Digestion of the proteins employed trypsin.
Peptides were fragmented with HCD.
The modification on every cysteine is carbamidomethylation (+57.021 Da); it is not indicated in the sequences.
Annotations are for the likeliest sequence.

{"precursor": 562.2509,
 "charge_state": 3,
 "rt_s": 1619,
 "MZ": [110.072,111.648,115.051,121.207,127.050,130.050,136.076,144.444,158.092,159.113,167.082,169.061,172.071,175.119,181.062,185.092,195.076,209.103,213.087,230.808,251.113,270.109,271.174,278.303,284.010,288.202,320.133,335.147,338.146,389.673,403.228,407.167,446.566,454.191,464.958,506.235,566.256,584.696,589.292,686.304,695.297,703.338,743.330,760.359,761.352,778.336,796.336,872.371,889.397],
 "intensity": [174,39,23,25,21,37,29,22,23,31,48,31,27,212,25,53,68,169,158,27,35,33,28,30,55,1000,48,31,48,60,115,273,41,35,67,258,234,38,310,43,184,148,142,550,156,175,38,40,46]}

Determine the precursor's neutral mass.
1683.731 Da, which is the difference m/z − 1.00728 multiplied by 3.

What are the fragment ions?
y1	175.119
y2	288.202
y3	403.228
y5	589.292
y6	703.338
y7	760.359
y8	889.397
b2	251.113
b5	566.256
b6	695.297
b7	796.336
y1-NH3	158.092
y2-NH3	271.174
y6-NH3	686.304
y7-NH3	743.330
y8-NH3	872.371
b7-H2O	778.336
b7-H2O++	389.673
b8-H2O++	454.191
internal-GN	172.071
Imm-H	110.072

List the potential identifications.
(+42.01)-HAESVETEGNGEDLR
Probability: 98%
Could also be: -

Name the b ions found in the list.
b2, b5, b6 and b7.

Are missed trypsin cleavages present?
No missed cleavages.

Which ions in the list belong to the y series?
y1, y2, y3, y5, y6, y7 and y8.

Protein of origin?
RWD domain-containing protein 2A (RWDD2A, Q9UIY3), residues 223 to 237.